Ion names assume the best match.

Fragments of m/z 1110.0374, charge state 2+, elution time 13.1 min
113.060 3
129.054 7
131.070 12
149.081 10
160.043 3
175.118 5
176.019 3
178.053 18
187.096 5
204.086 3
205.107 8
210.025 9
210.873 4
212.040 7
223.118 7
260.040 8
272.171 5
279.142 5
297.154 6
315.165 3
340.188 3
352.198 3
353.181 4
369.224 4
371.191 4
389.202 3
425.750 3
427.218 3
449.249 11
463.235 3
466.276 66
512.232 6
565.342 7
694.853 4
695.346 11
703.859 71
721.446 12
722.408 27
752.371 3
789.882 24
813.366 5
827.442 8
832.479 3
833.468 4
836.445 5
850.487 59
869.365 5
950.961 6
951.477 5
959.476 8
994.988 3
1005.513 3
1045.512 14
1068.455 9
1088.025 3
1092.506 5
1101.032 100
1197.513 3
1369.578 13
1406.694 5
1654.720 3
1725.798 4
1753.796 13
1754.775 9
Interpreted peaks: y1 +R (175.118), y2 +P (272.171), y3 +P (369.224), y4 +P (466.276), y5 +V (565.342), y6 +R (721.446), y7 +E (850.487), y12 (1406.694), y12++ (703.859), y14++ +GD (789.882), y17++ +PLE (959.476), y18++ +A (994.988), y19++ +T (1045.512), b8 (813.366), b13 (1369.578), b15 +ER (1654.720), b16 +V (1753.796), y3-NH3 (352.198), y4-NH3 (449.249), y7-H2O (832.479), y7-NH3 (833.468), y9-NH3 (1005.513), y12-H2O++ (694.853), y12-NH3++ (695.346), y13-H2O++ (752.371), y17-NH3++ (950.961), a16 (1725.798), p-H2O++ (1101.032), int. PLE (340.188), int. PLEGD (512.232)
Suggested sequence: ETAPLEGDQQQGDERVPPPR
Confidence: 99%
Calculated monoisotopic mass: 2218.0614 Da
Mass error: -0.5 ppm
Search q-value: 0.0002
Protein match: Y-box-binding protein 2 (Ybx2, Q9Z2C8)
Protein positions: 259-278
Organism: Mus musculus
Order taken from the database: P4-E6, G7-D8, Q9-D13

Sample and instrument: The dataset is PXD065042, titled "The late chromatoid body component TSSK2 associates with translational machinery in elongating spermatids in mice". Organism of origin: Mus musculus. Experimental condition: strain: C57BL/6; material: testis lysate; treatment: anti-TSSK2 immunoprecipitation; extract: co-immunoprecipitation on Protein G beads. The enzyme used for digestion was trypsin. Spectra from Q Exactive HF, fragmentation method HCD.